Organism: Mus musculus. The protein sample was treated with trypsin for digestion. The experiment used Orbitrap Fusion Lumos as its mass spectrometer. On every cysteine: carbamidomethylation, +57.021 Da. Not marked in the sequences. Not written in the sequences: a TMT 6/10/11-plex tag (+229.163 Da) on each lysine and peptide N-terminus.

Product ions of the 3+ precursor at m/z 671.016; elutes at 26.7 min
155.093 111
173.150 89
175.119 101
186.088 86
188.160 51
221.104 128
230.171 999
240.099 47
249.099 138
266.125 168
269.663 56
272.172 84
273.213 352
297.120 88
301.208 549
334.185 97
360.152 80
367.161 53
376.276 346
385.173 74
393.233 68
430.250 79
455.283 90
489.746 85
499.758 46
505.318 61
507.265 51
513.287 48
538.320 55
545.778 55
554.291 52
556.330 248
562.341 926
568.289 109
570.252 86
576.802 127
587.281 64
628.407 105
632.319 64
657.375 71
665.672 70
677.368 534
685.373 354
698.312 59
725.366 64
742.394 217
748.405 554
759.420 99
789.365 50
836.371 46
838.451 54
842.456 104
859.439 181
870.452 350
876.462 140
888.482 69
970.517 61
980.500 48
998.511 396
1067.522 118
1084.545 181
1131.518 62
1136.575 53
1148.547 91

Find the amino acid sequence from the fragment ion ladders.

Precursor: m/z 671.016; charge: 3+; neutral mass: 2010.026 Da.

The y series is read from the C-terminus and starts from water plus a proton (19.018):
y1 376.276: +357.258 = K(+229.16)
y2 505.318: +129.042 = E
y3 562.341: +57.023 = G
y4 677.368: +115.027 = perhaps D
y5 748.405: +71.037 = A
y6 876.462: +128.057 = Q
The gap from the last y ion to the whole peptide (MH+) is 1134.57, which corresponds to an open gap

From a start of one proton (1.007), the b ions read from the N-terminal end:
b1 301.208: +300.201 = A with the terminal +229.16
b3 455.283: +154.075 = a gap that may be G + P (this step gives no order)
b4 556.330: +101.047 = T
b5 685.373: +129.043 = E
b6 742.394: +57.021 = G
b7 870.452: +128.058 = Q
b8 998.511: +128.059 = Q

Between the cleavages of b 998.511 and y 876.462, by the precursor mass: 137.07 = H

Result: A{154.075}TEGQQHQA{115.027}GEK, incomplete where a mass is shown.

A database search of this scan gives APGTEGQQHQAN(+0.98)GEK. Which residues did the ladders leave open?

The gap of 154.075 is PG, calculated 154.074.
The gap of 115.027 is N(+0.98), calculated 115.027.
The whole peptide comes to 2010.017 Da, against 2010.026 measured.

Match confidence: 99%
Fragment ions:
376.28  y1
505.32  y2
562.34  y3
677.37  y4
748.41  y5
876.46  y6
507.27  y7++
301.21  b1
455.28  b3
556.33  b4
685.37  b5
742.39  b6
870.45  b7
998.51  b8
568.29  b9++
632.32  b10++
859.44  y6-NH3
538.32  b4-H2O
980.50  b8-H2O
273.21  a1
657.38  a5
842.46  a7
970.52  a8
186.09  GQ internal
266.13  QH internal
385.17  PGTE internal
570.25  PGTEGQ internal
230.17  whole tag